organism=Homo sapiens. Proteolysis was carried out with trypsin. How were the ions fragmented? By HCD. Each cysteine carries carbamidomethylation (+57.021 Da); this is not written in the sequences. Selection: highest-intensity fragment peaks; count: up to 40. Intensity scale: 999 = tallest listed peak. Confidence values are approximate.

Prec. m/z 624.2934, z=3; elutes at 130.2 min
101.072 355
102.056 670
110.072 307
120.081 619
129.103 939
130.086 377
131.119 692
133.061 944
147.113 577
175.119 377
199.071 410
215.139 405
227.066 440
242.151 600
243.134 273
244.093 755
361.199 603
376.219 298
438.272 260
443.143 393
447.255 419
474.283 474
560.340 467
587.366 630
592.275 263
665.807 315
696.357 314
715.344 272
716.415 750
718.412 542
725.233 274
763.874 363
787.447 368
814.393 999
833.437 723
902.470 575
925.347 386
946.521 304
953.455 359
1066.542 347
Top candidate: DQTDDQVTIDSALATQK, carrying a sodium ion in place of a proton (+21.982 Da) at an undetermined site
Confidence in the match: 90%
From protein: Isocitrate dehydrogenase [NADP], mitochondrial (IDH2, P48735) | Location: 90-106 | Protein's organism: Homo sapiens | Measured neutral mass: 1869.858 Da
Ion assignments: 147.113 y1 | 376.219 y3 | 447.255 y4 | 560.340 y5 | 718.412 y7 | 833.437 y8 | 946.521 y9 | 763.874 y14 2+ | 814.393 y15 2+ | 244.093 b2 | 725.233 b6 | 925.347 b8 | 129.103 y1-H2O | 130.086 y1-NH3 | 227.066 b2-NH3 | 443.143 b4-NH3 | 101.072 imm Q